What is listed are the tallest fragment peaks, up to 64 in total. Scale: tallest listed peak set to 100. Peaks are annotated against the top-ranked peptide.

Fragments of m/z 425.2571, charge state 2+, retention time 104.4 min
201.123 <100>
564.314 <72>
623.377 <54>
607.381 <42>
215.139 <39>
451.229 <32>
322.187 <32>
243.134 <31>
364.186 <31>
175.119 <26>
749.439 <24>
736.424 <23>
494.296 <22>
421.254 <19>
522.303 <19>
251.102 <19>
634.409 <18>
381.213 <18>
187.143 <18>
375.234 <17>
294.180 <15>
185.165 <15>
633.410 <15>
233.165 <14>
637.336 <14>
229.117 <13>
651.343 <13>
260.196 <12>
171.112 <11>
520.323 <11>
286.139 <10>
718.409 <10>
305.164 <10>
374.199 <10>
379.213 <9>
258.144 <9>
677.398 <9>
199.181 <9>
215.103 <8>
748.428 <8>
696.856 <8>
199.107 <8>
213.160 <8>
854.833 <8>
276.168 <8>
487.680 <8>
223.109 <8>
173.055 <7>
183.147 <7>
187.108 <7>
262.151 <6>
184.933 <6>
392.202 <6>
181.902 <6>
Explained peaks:
  215.139 a2
  243.134 b2
  276.168 y2-H2O
  294.180 y2
  364.186 y3-NH3
  381.213 y3
  494.296 y4
  607.381 y5
  718.409 y6-H2O
  736.424 y6
Peptide call: LEILSFK
Match probability: 99%
Chemical formula: C41H68N8O11
Mass error: -1.3 ppm
Explained intensity: 24%
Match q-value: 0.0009

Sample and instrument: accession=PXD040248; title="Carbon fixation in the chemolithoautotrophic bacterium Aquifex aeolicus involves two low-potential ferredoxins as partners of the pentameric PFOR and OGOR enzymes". Sample from Aquifex aeolicus. Sample details: strain: VF5; material: cells; medium: SME mineral medium with thiosulfate under H2/CO2; time: late exponential phase; extract: total protein extract (5% SDS), S-Trap digestion. Digestion was done with trypsin. Which instrument and fragmentation? Q Exactive and HCD.